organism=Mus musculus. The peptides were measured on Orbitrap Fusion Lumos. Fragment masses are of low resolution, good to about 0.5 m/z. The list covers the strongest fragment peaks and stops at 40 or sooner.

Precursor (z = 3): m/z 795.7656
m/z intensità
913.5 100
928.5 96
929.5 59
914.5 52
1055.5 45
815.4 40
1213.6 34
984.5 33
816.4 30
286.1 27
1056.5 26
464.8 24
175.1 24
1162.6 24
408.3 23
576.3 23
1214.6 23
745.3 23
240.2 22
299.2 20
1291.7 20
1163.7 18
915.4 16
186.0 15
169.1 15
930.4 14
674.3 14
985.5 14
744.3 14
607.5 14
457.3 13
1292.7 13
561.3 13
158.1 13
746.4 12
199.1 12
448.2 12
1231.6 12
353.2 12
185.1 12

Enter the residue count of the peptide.
Length: 25 residues.

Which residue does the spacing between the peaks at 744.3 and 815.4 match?
That is a gap of 71.1, so it matches alanine (A) (residue mass 71.0).

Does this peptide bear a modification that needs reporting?
Yes, this peptide has cyclisation to pyroglutamate on the N-terminus.

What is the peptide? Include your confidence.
{"(-17.03)-QAKPPAPAAISESVAAPAALLSADR": "99%"}

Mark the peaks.
y_1-NH3 at 158.1 | y_1 at 175.1 | b_9++ or b_4 at 408.3 | y_4 at 448.2 | y_9++ at 457.3 | b_10++ at 464.8 | y_5 at 561.3 | b_6 at 576.3 | y_6 at 674.3 | b_8 at 744.3 | y_7 at 745.3 | y_7 isotope at 746.4 | b_9 at 815.4 | y_8 at 816.4 | y_9 at 913.5 | y_9 isotope at 914.5 | b_10 at 928.5 | b_10 isotope at 929.5 | y_10 at 984.5 | y_10 isotope at 985.5 | y_11 at 1055.5 | y_11 isotope at 1056.5 | b_13-H2O at 1213.6 | b_13-H2O isotope at 1214.6 | b_13 at 1231.6

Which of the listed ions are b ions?
b6, b8, b9, b10 and b13.

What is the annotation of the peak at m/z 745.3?
The peak at m/z 745.3 is the ion y_7, which here means the last 7 residues (ALLSADR), charge 1+.

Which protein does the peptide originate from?
Anillin (Anln, Q8K298), residues 103 to 127.

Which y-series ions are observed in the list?
y1, y4, y5, y6, y7, y8, y9, y10 and y11.